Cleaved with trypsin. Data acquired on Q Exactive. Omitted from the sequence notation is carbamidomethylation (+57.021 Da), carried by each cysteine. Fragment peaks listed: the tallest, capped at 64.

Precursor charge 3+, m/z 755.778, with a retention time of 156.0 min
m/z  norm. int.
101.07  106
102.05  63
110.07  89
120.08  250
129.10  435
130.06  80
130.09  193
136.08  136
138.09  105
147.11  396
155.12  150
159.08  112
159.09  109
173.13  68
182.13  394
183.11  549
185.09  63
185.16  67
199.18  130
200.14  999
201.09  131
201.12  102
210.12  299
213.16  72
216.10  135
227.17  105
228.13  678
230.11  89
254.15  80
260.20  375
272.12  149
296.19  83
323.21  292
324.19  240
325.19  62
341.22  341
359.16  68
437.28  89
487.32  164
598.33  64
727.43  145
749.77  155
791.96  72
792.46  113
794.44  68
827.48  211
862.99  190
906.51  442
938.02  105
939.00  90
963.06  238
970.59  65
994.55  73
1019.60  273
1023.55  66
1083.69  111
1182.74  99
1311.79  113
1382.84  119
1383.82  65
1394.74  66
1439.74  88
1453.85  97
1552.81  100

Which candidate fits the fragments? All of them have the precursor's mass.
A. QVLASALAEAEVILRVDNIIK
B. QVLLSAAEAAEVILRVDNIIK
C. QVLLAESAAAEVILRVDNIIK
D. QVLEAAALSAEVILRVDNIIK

B, QVLLSAAEAAEVILRVDNIIK. b and y ions with a match: 13 for A, 18 for B, 15 for C and 12 for D.

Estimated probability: 99%
Matched peaks: 200.14: a2+, 228.13: b2+, 183.11: internal-LS-H2O, 906.51: y17++, 129.10: y1-H2O+, 147.11: y1+, 260.20: y2+, 341.22: b3+, 210.12: b2-H2O+, 323.21: b3-H2O+, 1019.60: y19++, 324.19: b3-NH3+, 963.06: y18++, 827.48: y15++, 130.09: y1-NH3+, 862.99: y16++, 487.32: y4+, 749.77: parent-H2O+++, 272.12: internal-AAE, 727.43: y13++, 201.09: internal-AE, 199.18: internal-LL-CO, 1382.84: y12+, 792.46: y14++ 13C, 1311.79: y11+, 159.08: internal-SA, 1083.69: y9+, 101.07: a1+, 938.02: b18-H2O++, 227.17: internal-LL, 201.12: internal-LS, 1182.74: y10+, 1453.85: y13+, 230.11: internal-SAA, 437.28: b4-NH3+, 994.55: b19-H2O++, 791.96: y14++, 213.16: internal-VL, 794.44: b8-H2O+, 359.16: internal-SAAE, 173.13: internal-LS-CO, 185.16: internal-VL-CO, 970.59: y8+, 102.05: immonium E